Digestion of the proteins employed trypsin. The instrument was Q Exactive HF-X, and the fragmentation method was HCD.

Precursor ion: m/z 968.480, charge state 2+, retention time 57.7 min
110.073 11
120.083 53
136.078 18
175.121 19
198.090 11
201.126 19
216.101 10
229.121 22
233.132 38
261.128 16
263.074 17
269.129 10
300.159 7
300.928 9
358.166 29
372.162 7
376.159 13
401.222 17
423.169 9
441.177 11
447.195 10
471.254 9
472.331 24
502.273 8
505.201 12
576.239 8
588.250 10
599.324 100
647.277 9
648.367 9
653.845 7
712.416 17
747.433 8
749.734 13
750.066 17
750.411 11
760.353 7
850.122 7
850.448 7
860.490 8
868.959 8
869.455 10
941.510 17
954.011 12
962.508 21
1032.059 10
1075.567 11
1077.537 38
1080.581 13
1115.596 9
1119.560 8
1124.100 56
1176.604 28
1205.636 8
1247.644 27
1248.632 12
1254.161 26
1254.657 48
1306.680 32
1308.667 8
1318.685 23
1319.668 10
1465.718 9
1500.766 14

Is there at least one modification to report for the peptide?
Modified: yes (oxidation on M5).

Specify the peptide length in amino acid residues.
Number of residues: 17.

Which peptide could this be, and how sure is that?
IDELM[Oxidation]AAVDSYIPTPER, 0.90

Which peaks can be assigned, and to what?
136.08 -> imm. Y, 175.12 -> y1, 201.13 -> a2, 229.12 -> b2, 358.17 -> b3, 401.22 -> y3, 471.25 -> b4, 502.27 -> y4, 505.20 -> internal DELM[Oxidation], 599.32 -> y5, 712.42 -> y6, 962.51 -> y8, 1077.54 -> y9, 1176.60 -> y10, 1247.64 -> y11, 1318.69 -> y12, 1465.72 -> y13